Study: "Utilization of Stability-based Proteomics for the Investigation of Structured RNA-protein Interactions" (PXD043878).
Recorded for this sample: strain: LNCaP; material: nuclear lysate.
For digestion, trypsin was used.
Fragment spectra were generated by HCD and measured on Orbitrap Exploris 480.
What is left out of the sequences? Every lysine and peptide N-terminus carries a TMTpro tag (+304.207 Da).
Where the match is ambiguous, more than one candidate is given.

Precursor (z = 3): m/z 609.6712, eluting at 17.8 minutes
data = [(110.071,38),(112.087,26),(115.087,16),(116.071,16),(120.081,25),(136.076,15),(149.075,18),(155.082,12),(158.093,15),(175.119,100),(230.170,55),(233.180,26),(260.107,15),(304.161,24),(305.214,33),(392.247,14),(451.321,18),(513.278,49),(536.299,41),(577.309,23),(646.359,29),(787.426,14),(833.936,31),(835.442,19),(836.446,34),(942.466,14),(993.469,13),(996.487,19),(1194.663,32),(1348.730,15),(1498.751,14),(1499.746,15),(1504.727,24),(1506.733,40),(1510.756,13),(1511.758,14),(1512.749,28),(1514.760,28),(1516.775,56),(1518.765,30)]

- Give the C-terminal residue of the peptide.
  Arginine [R].

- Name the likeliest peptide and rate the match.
  SSGPPGMSSQKR, 99%

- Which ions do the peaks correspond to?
  175.119 y1 | 1194.663 y8 | 646.359 y9²⁺ | 1348.730 y10 | 392.247 b1 | 536.299 b3 | 787.426 b6 | 158.093 y1-NH3 | 112.087 imm. R-NH3 | 305.214 cleaved tag

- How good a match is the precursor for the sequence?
  We calculate m/z 609.6728, so the error is -2.6 ppm.

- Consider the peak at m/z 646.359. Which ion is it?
  m/z 646.359 is y9²⁺: the last 9 residues (PPGMSSQKR), charge 2+.

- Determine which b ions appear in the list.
  b1, b3 and b6.